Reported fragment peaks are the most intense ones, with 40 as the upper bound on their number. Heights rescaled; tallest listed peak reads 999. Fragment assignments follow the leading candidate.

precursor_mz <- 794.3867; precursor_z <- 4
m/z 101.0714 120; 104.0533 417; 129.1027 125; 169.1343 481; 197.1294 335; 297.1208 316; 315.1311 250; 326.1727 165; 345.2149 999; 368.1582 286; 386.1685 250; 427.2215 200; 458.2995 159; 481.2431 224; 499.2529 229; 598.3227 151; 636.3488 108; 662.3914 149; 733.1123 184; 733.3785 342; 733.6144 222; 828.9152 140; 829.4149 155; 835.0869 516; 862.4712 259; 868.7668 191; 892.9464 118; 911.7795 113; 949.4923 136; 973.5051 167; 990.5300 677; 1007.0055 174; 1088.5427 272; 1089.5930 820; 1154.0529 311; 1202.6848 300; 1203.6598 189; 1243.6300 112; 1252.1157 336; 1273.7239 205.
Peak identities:
y5	636.3488
y14²⁺	828.9152
y15²⁺ +Q	892.9464
y16²⁺ +L	949.4923
y17²⁺ +D	1007.0055
y18²⁺ +Y	1088.5427
y19²⁺ +M	1154.0529
y21²⁺ +PV	1252.1157
y21³⁺	835.0869
y22³⁺ +T	868.7668
y23³⁺ +E	911.7795
y25⁴⁺ +PV	733.1123
y6-H2O	733.3785
y21-NH3²⁺	1243.6300
internal PVE	326.1727
internal PVET	427.2215
imm. Q	101.0714
imm. M	104.0533
y14²⁺ M+1	829.4149
First choice: GGMPVETPVMYDLQNNAIREHADKFGER (confidence 90%)
Precursor error: +4.9 ppm | Explained intensity: 38% | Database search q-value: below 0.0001 | Source protein: Threonine--tRNA ligase (thrS, Q6M057) | Protein's organism: Methanococcus maripaludis | Order taken from the database: G1-M3, P4-V5, P8-V9, N15-D23, K24-R28

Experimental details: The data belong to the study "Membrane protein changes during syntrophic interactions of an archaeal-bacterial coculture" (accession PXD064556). Species in the dataset: Nitratidesulfovibrio vulgaris str. Hildenborough and Methanococcus maripaludis S2. Sample details: material: whole cells; medium: CCMA medium, anaerobic, 37 °C; time: stationary phase. Proteins were digested with trypsin. The peptide ions were fragmented by HCD; the mass spectrometer was Orbitrap Exploris 480.